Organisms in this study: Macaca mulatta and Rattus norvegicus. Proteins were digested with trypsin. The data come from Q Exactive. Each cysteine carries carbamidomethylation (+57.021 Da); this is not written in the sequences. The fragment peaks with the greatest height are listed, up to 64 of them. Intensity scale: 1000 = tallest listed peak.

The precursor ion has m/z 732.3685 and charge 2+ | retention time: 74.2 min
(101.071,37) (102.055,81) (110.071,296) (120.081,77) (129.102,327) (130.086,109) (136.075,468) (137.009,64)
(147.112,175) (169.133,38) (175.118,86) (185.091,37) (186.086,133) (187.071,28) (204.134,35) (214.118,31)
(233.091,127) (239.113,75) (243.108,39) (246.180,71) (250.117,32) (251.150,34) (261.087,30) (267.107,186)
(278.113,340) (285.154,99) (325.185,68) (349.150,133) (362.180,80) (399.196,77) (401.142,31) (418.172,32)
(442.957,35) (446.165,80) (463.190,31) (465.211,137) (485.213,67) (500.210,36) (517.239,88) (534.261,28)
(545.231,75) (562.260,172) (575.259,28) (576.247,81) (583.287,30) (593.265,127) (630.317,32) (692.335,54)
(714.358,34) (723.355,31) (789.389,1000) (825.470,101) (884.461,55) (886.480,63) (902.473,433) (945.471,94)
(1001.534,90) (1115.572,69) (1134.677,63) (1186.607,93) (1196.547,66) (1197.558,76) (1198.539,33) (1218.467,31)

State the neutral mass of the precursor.
Multiplying (m/z − 1.00728) by 2 gives a neutral mass of 1462.722 Da.

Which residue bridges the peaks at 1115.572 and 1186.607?
Gap 71.035: alanine (A), residue mass 71.037.

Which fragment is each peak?
101.071,imm Q
129.102,y1-H2O
130.086,y1-NH3
136.075,imm Y
147.112,y1
186.086,NA internal
204.134,y2
214.118,NV internal
250.117,a2
261.087,b2-NH3
278.113,b2
285.154,ANV internal
325.185,PVQ internal
349.150,b3
399.196,NANV internal
446.165,b4-NH3
463.190,b4
465.211,y4
485.213,PVQC internal
534.261,a5
545.231,b5-NH3
562.260,b5
575.259,y5-H2O
576.247,y5-NH3
593.265,y5
692.335,y6
723.355,precursor-H2O(2+)
789.389,y7
884.461,y8-H2O
902.473,y8
1001.534,y9
1115.572,y10
1186.607,y11

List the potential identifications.
YNANVLPVQCTGK
Certainty: 99%

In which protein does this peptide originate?
Sodium/potassium-transporting ATPase subunit beta (EGK_01942, G7MFA0, Macaca mulatta), residues 206 to 218 (not unique: other genes encoding it, 1).

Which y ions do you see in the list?
y1, y2, y4, y5, y6, y7, y8, y9, y10 and y11.